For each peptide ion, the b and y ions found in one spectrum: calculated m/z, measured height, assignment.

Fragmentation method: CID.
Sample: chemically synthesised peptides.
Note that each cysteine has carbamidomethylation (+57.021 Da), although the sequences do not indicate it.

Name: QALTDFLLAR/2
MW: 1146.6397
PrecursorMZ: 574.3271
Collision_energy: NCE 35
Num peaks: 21
175.119 122 y1
200.103 108 b2
246.156 637 y2
310.200 2 y5^2
313.187 173 b3
359.240 999 y3
414.235 45 b4
418.237 93 y7^2
472.324 718 y4
474.779 213 y8^2
510.298 11 y9^2
529.262 62 b5
619.393 845 y5
676.330 30 b6
734.420 785 y6
789.414 51 b7
835.467 778 y7
902.498 80 b8
948.551 431 y8
973.535 41 b9
1019.588 39 y9

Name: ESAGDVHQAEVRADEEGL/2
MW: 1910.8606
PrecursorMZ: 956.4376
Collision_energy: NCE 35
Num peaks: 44
288.119 4 b3
318.166 5 y3
345.140 5 b4
447.209 27 y4
448.199 8 b9^2
460.167 47 b5
509.246 13 y9^2
559.236 44 b6
562.235 18 y5
562.254 18 b11^2
633.273 81 y6
640.305 39 b12^2
675.823 39 b13^2
677.323 474 y12^2
696.295 286 b7
726.857 999 y13^2
733.337 323 b14^2
784.371 94 y14^2
789.374 799 y7
797.858 309 b15^2
812.882 236 y15^2
824.353 289 b8
848.400 362 y16^2
862.380 661 b16^2
888.442 600 y8
890.890 282 b17^2
891.916 468 y17^2
895.390 190 b9
1017.485 402 y9
1024.433 238 b10
1088.522 889 y10
1123.501 205 b11
1216.580 627 y11
1279.603 77 b12
1350.640 41 b13
1353.639 595 y12
1452.708 194 y13
1465.667 84 b14
1567.735 11 y14
1594.709 11 b15
1624.756 18 y15
1695.793 3 y16
1723.752 1 b16
1782.825 1 y17

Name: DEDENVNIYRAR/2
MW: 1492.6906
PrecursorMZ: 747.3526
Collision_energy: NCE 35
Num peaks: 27
245.077 14 b2
246.156 16 y2
360.104 19 b3
396.727 9 y6^2
402.257 10 y3
446.262 19 y7^2
489.146 13 b4
503.283 213 y8^2
565.320 25 y4
567.804 868 y9^2
603.189 18 b5
624.778 1 b10^2
625.318 339 y10^2
660.297 4 b11^2
678.405 21 y5
689.839 999 y11^2
702.258 34 b6
792.448 30 y6
816.301 5 b7
891.516 8 y7
929.385 20 b8
1005.559 4 y8
1092.448 3 b9
1134.601 4 y9
1248.549 28 b10
1249.628 13 y10
1319.586 43 b11

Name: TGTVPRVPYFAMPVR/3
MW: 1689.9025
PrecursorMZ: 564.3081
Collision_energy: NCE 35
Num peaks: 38
159.076 2 b2
175.119 30 y1
186.124 14 y3^2
251.644 23 y4^2
260.124 53 b3
274.187 16 y2
287.163 22 y5^2
356.211 21 b7^2
359.193 112 b4
360.697 118 y6^2
371.240 315 y3
404.737 17 b8^2
442.228 23 y7^2
456.245 24 b5
486.269 62 b9^2
490.755 96 y8^2
502.281 230 y4
540.289 42 y9^2
573.318 258 y5
595.322 155 b11^2
612.346 20 b6
618.340 24 y10^2
660.842 98 b12^2
666.866 999 y11^2
709.368 23 b13^2
711.415 101 b7
716.400 190 y12^2
720.386 118 y6
758.903 27 b14^2
766.924 139 y13^2
795.435 70 y14^2
808.468 4 b8
883.449 19 y7
971.531 38 b9
980.502 32 y8
1118.599 6 b10
1189.636 6 b11
1320.677 2 b12

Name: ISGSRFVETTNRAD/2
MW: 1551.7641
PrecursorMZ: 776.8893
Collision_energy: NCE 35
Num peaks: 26
258.145 1 b3
345.177 7 b4
361.183 19 y3
374.211 3 b7^2
453.220 2 y8^2
475.226 26 y4
501.278 88 b5
539.780 7 b10^2
576.274 59 y5
604.805 29 y10^2
648.321 65 y11^2
648.346 65 b6
674.852 999 b12^2
676.831 70 y12^2
677.321 466 y6
710.371 457 b13^2
720.347 90 y13^2
747.415 163 b7
806.364 150 y7
876.457 390 b8
905.432 124 y8
977.505 66 b9
1052.501 213 y9
1078.553 57 b10
1192.596 66 b11
1208.602 4 y10

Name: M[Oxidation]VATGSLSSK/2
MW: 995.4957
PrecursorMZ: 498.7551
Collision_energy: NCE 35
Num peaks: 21
147.113 1 y1
234.145 15 y2
247.111 292 b2
261.150 1 y5^2
318.148 203 b3
321.177 43 y3
340.185 3 y7^2
375.703 10 y8^2
419.196 78 b4
425.237 2 y9^2
434.261 21 y4
476.217 19 b5
521.293 29 y5
563.249 6 b6
578.314 207 y6
676.333 13 b7
679.362 433 y7
750.399 999 y8
763.365 12 b8
849.468 32 y9
850.398 17 b9

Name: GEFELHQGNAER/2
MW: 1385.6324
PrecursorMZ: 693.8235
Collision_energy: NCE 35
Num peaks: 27
304.162 23 y2
334.140 64 b3
337.664 1 y6^2
357.166 3 b6^2
375.199 39 y3
406.194 127 y7^2
421.196 1 b7^2
463.182 215 b4
489.242 54 y4
527.257 95 y9^2
542.246 3 b10^2
546.263 565 y5
576.266 52 b5
600.791 488 y10^2
606.768 4 b11^2
665.313 21 y11^2
674.322 626 y6
713.325 279 b6
811.381 999 y7
841.384 316 b7
898.405 40 b8
924.465 322 y8
1012.448 44 b9
1053.507 84 y9
1083.485 40 b10
1200.576 24 y10
1212.528 105 b11

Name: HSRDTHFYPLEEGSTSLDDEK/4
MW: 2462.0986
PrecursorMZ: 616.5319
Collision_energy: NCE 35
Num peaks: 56
225.098 5 b2
245.449 59 b6^3
248.617 22 b4^2
276.155 233 y2
294.472 28 b7^3
299.141 6 b5^2
310.150 9 y5^2
353.666 62 y6^2
367.670 63 b6^2
381.177 149 b9^3
381.199 149 b3
391.182 211 y3
404.190 262 y7^2
441.204 98 b7^2
447.706 98 y8^2
461.886 436 b11^3
476.217 148 y9^2
496.226 200 b4
504.900 611 b12^3
506.209 666 y4
522.736 316 b8^2
523.908 565 b13^3
540.738 278 y10^2
571.262 408 b9^2
586.601 502 b15^3
597.274 99 b5
605.260 691 y11^2
619.293 44 y5
622.951 18 y16^3
627.804 300 b10^2
653.306 189 b17^3
656.634 21 y17^3
691.648 101 b18^3
692.326 924 b11^2
694.976 100 y18^3
706.325 999 y6
710.328 54 y13^2
729.991 292 b19^3
734.333 89 b6
756.847 402 b12^2
773.005 385 b20^3
785.358 239 b13^2
791.860 67 y14^2
807.373 364 y7
865.394 37 y15^2
879.398 135 b15^2
881.401 135 b7
894.405 135 y8
922.914 38 b16^2
951.427 145 y9
979.456 16 b17^2
984.447 12 y17^2
1036.969 291 b18^2
1041.961 20 y18^2
1044.465 25 b8
1080.469 11 y10